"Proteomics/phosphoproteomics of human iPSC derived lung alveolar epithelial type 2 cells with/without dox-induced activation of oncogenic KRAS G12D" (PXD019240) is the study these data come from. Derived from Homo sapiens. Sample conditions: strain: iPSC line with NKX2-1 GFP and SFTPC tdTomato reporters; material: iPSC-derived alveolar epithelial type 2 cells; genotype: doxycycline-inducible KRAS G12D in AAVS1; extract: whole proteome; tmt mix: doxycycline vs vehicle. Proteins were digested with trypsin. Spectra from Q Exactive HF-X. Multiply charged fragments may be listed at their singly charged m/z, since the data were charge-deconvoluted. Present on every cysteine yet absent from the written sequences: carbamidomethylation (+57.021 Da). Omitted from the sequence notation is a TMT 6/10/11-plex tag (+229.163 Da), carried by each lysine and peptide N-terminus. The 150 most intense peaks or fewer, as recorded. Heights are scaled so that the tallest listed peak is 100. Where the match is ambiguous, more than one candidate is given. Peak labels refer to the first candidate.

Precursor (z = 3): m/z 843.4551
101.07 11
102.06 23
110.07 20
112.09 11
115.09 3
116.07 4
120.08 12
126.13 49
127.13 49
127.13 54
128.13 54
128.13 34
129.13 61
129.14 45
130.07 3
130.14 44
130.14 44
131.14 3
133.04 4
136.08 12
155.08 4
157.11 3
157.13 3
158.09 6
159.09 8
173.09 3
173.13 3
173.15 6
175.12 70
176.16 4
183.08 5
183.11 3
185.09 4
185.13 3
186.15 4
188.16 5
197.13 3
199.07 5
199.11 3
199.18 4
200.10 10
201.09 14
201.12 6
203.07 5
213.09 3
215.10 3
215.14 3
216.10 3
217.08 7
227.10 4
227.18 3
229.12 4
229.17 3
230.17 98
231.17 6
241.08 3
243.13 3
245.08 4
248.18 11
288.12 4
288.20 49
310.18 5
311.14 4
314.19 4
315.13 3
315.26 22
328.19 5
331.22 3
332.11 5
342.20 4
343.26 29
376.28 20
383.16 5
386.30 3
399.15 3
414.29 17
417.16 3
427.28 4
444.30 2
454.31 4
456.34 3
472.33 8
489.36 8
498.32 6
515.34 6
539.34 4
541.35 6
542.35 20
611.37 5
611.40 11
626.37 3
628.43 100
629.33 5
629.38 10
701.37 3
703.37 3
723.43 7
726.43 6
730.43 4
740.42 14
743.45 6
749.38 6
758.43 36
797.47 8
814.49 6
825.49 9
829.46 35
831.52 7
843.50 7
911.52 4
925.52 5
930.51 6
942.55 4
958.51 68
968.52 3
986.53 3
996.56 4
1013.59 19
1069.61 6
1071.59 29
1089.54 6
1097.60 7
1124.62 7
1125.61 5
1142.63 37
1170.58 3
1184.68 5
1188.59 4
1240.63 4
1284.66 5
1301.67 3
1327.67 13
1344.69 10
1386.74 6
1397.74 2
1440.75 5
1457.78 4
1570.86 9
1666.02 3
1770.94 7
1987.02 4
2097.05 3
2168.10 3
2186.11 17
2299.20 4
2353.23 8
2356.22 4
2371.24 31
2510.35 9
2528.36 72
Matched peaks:
y1 +R	175.12
y2 +R	331.22
y3 +L	444.30
y4 +A	515.34
y5 +L	628.43
y6 +D	743.45
y7 +A	814.49
y8 +Q	942.55
y9 +A	1013.59
y10 +E	1142.63
y11++ +D	629.33
y12 +S	1344.69
y13 +I	1457.78
y14 +L	1570.86
y16 +AE	1770.94
y18 +SE	1987.02
y20 +AQ	2186.11
b1 +I	343.26
b2 +A	414.29
b3 +Q	542.35
b4 +S	629.38
b5 +E	758.43
b6 +A	829.46
b7 +E	958.51
b8 +L	1071.59
b9 +I	1184.68
b11 +SD	1386.74
y1-H2O	157.11
y1-NH3	158.09
y2-NH3	314.19
y3-NH3	427.28
y4-NH3	498.32
y5-NH3	611.40
y6-NH3	726.43
y7-NH3	797.47
y8-NH3	925.52
y9-NH3	996.56
y10-H2O	1124.62
y10-NH3	1125.61
y11-NH3	1240.63
y12-NH3	1327.67
y13-NH3	1440.75
y19-H2O	2097.05
y20-H2O	2168.10
b4-H2O	611.37
b5-H2O	740.42
a1	315.26
a2	386.30
a5	730.43
a7	930.51
parent	2528.36
internal-LA-CO	157.13
internal-EA-CO	173.09
internal-IS-CO	173.13
internal-EA-H2O	183.08
internal-IS-H2O	183.11
internal-LA	185.13
internal-SE-H2O	199.07
internal-LI-CO	199.18
internal-AQ	200.10
internal-EA	201.09
internal-IS	201.12
internal-SD	203.07
internal-EL-CO	215.14
internal-QS	216.10
internal-SE	217.08
internal-LI	227.18
internal-DL	229.12
internal-EL	243.13
internal-DE	245.08
internal-SEA	288.12
internal-QAD	315.13
internal-SDE	332.11
internal-SEAE	417.16
internal-LALR	454.31
Imm-Q	101.07
Imm-E	102.06
Imm-R-NH3	112.09
whole tag	230.17
reporter	126.13
reporter	127.13
reporter	127.13
reporter	128.13
reporter	128.13
reporter	129.13
reporter	129.14
reporter	130.14
reporter	130.14
reporter	131.14
whole tag 13C	231.17
Sequence: IAQSEAELISDEAQADLALRR, 99%
Modified residues: only the fixed ones; Chemical formula: C104[13C]4H183N30[15N]O38; Monoisotopic mass: 2527.3445 Da; Intensity explained: 79%; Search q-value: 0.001; Taxon: Homo sapiens; Stretches of unproven order: none